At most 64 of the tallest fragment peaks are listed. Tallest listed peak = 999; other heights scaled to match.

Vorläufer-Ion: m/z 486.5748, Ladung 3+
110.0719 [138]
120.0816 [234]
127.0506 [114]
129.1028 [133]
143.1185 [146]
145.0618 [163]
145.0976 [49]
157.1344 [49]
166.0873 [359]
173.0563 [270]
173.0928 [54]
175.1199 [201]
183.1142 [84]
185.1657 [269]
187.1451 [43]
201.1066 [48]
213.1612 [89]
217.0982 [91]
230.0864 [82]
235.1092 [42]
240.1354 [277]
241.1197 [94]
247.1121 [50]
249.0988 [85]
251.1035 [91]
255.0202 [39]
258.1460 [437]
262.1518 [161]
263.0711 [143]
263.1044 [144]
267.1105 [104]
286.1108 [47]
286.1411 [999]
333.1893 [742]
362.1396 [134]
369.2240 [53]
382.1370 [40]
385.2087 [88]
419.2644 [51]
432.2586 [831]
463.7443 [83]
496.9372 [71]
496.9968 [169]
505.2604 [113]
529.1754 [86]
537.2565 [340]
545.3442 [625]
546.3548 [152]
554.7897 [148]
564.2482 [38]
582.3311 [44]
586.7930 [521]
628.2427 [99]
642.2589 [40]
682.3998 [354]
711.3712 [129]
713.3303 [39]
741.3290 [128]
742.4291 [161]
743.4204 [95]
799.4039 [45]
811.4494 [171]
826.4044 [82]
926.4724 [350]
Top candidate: DGLVM[Oxidation]DEHLVASR (high)
PTMs: oxidation on M5
Calculated monoisotopic mass: 1456.6980 Da
Precursor mass error: +3.1 ppm
Explained intensity: 68%
Precursor neutral mass: 1456.703 Da
Stretches of unproven order: D1-G2
Peak annotations: 175.12 is y1, 262.15 is y2, 333.19 is y3, 432.26 is y4, 545.34 is y5, 682.40 is y6, 811.45 is y7, 926.47 is y8, 463.74 is y8++, 537.26 is y9++, 586.79 is y10++, 173.06 is b2, 286.14 is b3, 385.21 is b4, 505.26 is y9-CH4SO++, 554.79 is y10-CH4SO++, 145.06 is a2, 258.15 is a3, 185.17 is int(LV-CO), 213.16 is int(LV), 247.11 is int(VM[Oxidation]), 249.10 is int(EH-H2O), 263.07 is int(M[Oxidation]D), 267.11 is int(EH), 362.14 is int(VM[Oxidation]D), 382.14 is int(DEH), 529.18 is int(M[Oxidation]DEH), 110.07 is H immonium

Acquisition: Sample species: Homo sapiens. Acquired with HCD fragmentation.